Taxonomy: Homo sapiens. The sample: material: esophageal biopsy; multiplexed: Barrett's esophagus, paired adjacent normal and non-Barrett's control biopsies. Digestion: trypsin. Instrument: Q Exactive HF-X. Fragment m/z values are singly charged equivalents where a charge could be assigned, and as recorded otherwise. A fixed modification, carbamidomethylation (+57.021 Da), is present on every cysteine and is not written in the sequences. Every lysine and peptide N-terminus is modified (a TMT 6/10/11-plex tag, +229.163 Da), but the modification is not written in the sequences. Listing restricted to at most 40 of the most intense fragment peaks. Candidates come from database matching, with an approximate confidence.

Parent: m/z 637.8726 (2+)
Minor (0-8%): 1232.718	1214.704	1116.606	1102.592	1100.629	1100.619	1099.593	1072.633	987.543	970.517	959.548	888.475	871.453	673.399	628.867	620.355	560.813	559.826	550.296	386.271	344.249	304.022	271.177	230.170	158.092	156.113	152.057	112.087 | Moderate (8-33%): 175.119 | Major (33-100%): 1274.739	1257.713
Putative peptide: RSEAASGVLR
Probability: 99%
Formula: C50[13C]4H96N17[15N]O17; Calculated monoisotopic mass: 1273.7305 Da; Share of listed intensity explained: 68%; Species: Homo sapiens; Neutral mass: 1273.731 Da; Order not shown by the fragments: S2-E3, A4-G7
Ion assignments:
y1	175.119
y7	673.399
b1	386.271
b7	888.475
b8	987.543
b9	1100.629
y1-NH3	158.092
y2-NH3	271.177
b7-NH3	871.453
b8-NH3	970.517
a8	959.548
a9	1072.633
prec-H2O^2+	628.867
prec	1274.739
immonium R-NH3	112.087
whole tag	230.170